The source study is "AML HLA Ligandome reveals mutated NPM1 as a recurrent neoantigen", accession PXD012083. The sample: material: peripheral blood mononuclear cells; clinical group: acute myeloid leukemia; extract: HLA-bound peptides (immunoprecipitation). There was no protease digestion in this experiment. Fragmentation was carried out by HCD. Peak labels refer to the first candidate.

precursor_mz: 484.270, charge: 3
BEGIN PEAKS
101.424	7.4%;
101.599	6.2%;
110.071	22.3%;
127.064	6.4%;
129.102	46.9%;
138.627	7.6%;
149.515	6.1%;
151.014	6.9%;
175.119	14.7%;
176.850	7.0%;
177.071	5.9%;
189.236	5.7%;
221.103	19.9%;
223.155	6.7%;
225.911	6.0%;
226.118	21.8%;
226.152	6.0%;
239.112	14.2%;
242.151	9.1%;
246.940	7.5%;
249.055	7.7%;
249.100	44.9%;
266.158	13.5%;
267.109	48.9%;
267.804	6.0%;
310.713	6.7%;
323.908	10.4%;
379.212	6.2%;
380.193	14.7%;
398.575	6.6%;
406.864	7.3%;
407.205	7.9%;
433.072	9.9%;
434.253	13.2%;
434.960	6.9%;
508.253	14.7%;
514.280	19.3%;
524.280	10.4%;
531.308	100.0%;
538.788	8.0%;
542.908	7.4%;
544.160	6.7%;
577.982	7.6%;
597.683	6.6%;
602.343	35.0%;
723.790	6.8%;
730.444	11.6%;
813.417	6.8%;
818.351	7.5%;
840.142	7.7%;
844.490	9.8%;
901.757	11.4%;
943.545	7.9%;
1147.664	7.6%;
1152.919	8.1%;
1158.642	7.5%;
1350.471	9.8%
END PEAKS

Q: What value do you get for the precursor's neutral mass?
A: Mass (neutral) 1449.788 Da, computed as (m/z − 1.00728) × 3.

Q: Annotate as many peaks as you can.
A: y(4)+ at 531.308, b(2)+ at 267.109, b(2)-H2O+ at 249.100, y(5)+ at 602.343, immonium H at 110.071, y(4)-NH3+ at 514.280, b(3)+ at 380.193, y(1)+ at 175.119, b(4)+ at 508.253, a(2)+ at 239.112, y(4)++ at 266.158, y(3)+ at 434.253, y(6)+ at 730.444, y(7)+ at 844.490, internal IQ at 242.151, y(8)+ at 943.545, internal HIQ at 379.212

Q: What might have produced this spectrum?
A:
1. EHIQVNKAPKMR (99%)

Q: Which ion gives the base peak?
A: The ion y(4)+ gives the peak at m/z 531.308; it corresponds to the last 4 residues (PKMR), charge 1+.

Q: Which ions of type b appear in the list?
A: b2, b3 and b4.